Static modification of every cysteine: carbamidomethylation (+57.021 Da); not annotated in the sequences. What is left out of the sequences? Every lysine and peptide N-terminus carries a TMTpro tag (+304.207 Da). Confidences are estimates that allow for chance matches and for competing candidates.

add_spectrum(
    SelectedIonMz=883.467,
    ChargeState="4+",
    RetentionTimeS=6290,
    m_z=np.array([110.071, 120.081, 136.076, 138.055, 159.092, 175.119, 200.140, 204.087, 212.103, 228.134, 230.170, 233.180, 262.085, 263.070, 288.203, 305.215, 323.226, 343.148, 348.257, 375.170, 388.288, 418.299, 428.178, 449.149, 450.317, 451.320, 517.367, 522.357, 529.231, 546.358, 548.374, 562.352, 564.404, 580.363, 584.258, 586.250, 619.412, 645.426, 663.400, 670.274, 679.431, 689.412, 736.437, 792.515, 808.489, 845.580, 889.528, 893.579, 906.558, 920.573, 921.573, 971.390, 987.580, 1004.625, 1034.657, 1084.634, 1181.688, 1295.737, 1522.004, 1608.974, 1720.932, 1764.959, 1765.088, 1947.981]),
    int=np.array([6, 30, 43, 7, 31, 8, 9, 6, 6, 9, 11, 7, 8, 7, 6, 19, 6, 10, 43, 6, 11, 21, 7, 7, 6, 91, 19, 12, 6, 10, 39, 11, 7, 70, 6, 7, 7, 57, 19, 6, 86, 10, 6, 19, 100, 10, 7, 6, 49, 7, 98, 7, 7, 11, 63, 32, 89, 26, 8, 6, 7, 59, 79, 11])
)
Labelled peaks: 451.320: y1, 580.363: y2, 679.431: y3, 792.515: y4, 906.558: y5, 418.299: b1, 517.367: b2, 645.426: b3, 808.489: b4, 921.573: b5, 1034.657: b6, 1181.688: b7, 1295.737: b8, 562.352: y2-H2O, 889.528: y5-NH3, 1947.981: b15-NH3, 893.579: a5, 200.140: VQ-CO internal, 212.103: NP internal, 228.134: VQ internal, 262.085: M(ox)N internal, 263.070: DM(ox) internal, 375.170: LM(ox)N internal, 428.178: PTND internal, 449.149: WDM(ox) internal, 136.076: imm Y, 159.092: imm W, 305.215: whole tag
Call: LVQYLLM(ox)NPTNDGGQWDM(ox)LVNIVEK [99%]
PTMs: oxidation on M7 and oxidation on M18
Theoretical neutral mass: 3529.8446 Da
Explained intensity: 65%
Cleavages seen: 13 of 24
Protein's organism: Rattus norvegicus
Residues whose order the peaks leave open: P9-V20

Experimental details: The sample derives from Rattus norvegicus. The sample: material: hippocampus; time: aged (70 weeks old at start); tmt mix: ethanol gavage and water gavage rats; fraction: 15. Proteolytic enzyme: trypsin. The instrument used was Q Exactive HF.